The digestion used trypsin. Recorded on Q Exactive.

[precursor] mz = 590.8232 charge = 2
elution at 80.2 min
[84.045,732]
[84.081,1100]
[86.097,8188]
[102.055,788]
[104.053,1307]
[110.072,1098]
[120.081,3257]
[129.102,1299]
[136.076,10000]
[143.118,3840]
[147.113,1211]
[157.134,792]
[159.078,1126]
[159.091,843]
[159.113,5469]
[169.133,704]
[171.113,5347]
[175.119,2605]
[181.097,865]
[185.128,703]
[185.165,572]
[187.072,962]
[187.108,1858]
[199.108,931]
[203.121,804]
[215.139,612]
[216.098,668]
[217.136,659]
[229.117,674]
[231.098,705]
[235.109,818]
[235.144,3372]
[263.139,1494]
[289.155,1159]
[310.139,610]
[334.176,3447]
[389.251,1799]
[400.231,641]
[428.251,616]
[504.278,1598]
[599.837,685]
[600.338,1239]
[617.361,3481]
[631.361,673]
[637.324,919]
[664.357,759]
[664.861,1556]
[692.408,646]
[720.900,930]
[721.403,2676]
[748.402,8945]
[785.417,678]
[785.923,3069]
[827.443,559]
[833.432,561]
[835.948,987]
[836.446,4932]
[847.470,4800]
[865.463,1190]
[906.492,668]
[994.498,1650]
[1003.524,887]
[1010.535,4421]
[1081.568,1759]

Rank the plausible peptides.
{"VAYVMLDLTR": "near certain"}

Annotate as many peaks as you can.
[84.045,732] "unassigned"
[84.081,1100] "unassigned"
[86.097,8188] "immonium L/I"
[102.055,788] "unassigned"
[104.053,1307] "immonium M"
[110.072,1098] "unassigned"
[120.081,3257] "unassigned"
[129.102,1299] "unassigned"
[136.076,10000] "immonium Y"
[143.118,3840] "a2"
[147.113,1211] "unassigned"
[157.134,792] "unassigned"
[159.078,1126] "unassigned"
[159.091,843] "unassigned"
[159.113,5469] "unassigned"
[169.133,704] "unassigned"
[171.113,5347] "b2"
[175.119,2605] "y1"
[181.097,865] "unassigned"
[185.128,703] "unassigned"
[185.165,572] "unassigned"
[187.072,962] "unassigned"
[187.108,1858] "unassigned"
[199.108,931] "unassigned"
[203.121,804] "unassigned"
[215.139,612] "internal-LT"
[216.098,668] "unassigned"
[217.136,659] "unassigned"
[229.117,674] "internal-LD"
[231.098,705] "unassigned"
[235.109,818] "internal-AY"
[235.144,3372] "internal-YV-CO"
[263.139,1494] "internal-YV"
[289.155,1159] "unassigned"
[310.139,610] "unassigned"
[334.176,3447] "b3"
[389.251,1799] "y3"
[400.231,641] "unassigned"
[428.251,616] "unassigned"
[504.278,1598] "y4"
[599.837,685] "unassigned"
[600.338,1239] "y5-NH3"
[617.361,3481] "y5"
[631.361,673] "unassigned"
[637.324,919] "unassigned"
[664.357,759] "unassigned"
[664.861,1556] "unassigned"
[692.408,646] "unassigned"
[720.900,930] "unassigned"
[721.403,2676] "unassigned"
[748.402,8945] "y6"
[785.417,678] "unassigned"
[785.923,3069] "unassigned"
[827.443,559] "unassigned"
[833.432,561] "unassigned"
[835.948,987] "unassigned"
[836.446,4932] "unassigned"
[847.470,4800] "y7"
[865.463,1190] "unassigned"
[906.492,668] "unassigned"
[994.498,1650] "unassigned"
[1003.524,887] "unassigned"
[1010.535,4421] "y8"
[1081.568,1759] "y9"